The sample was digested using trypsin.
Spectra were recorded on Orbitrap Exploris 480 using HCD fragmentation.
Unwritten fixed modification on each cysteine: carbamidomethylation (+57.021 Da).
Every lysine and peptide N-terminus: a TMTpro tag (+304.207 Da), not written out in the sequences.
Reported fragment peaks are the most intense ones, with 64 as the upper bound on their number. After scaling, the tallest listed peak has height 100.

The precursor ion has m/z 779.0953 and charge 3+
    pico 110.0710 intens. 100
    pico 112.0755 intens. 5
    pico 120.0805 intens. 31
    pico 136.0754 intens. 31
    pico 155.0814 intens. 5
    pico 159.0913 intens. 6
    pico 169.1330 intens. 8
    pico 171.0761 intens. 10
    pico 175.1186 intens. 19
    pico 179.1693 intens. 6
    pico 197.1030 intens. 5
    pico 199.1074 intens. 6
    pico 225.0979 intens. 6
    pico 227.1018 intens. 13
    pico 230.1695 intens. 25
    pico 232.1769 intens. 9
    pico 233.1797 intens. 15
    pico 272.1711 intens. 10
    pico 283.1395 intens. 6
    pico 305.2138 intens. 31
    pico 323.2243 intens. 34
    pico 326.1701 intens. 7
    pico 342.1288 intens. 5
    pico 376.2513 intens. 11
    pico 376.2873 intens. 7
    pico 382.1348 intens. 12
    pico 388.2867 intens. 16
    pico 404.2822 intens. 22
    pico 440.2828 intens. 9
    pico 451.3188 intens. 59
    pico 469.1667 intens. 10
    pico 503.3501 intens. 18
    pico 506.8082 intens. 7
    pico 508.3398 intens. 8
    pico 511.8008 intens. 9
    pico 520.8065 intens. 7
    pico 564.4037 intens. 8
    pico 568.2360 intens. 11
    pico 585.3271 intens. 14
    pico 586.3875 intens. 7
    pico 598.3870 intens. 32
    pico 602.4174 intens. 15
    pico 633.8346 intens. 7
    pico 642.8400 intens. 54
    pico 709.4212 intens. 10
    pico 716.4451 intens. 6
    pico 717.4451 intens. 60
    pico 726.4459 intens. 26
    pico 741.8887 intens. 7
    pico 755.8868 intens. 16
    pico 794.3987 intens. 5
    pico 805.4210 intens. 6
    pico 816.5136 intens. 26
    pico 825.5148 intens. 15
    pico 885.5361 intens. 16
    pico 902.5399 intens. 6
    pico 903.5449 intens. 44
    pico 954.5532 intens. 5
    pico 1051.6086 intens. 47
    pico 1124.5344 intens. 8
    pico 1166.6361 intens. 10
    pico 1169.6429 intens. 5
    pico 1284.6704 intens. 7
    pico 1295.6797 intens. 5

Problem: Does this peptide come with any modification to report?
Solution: None.

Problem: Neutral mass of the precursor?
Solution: From (m/z − 1.00728) × 3 we get 2334.264 Da.

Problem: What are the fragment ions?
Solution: 110.0710: imm H, 120.0805: imm F, 197.1030: internal SH-CO, 199.1074: internal PE-CO, 225.0979: internal SH, 227.1018: internal PE, 305.2138: whole tag, 326.1701: internal PEV, 342.1288: internal EDP, 376.2873: a1, 382.1348: internal HED, 404.2822: b1, 451.3188: y1, 469.1667: internal SHED, 503.3501: b2, 511.8008: b7-H2O^2, 520.8065: b7^2, 585.3271: b8^2, 598.3870: y2, 602.4174: b3, 633.8346: b9-H2O^2, 642.8400: b9^2, 709.4212: y3-NH3, 717.4451: b4, 726.4459: y3, 755.8868: b11^2, 805.4210: b12^2, 816.5136: b5, 825.5148: y4, 885.5361: b6-H2O, 903.5449: b6, 954.5532: y5, 1051.6086: y6, 1166.6361: y7, 1169.6429: b8, 1284.6704: b9, 1295.6797: y8

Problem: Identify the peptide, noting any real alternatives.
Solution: VVVDVSHEDPEVQFK [99%]

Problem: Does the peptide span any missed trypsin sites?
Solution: There are none.

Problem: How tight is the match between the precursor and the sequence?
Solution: Against the calculated m/z of 779.0978, the error is -3.2 ppm.

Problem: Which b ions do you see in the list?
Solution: b1, b2, b3, b4, b5, b6, b7, b8, b9, b11 and b12.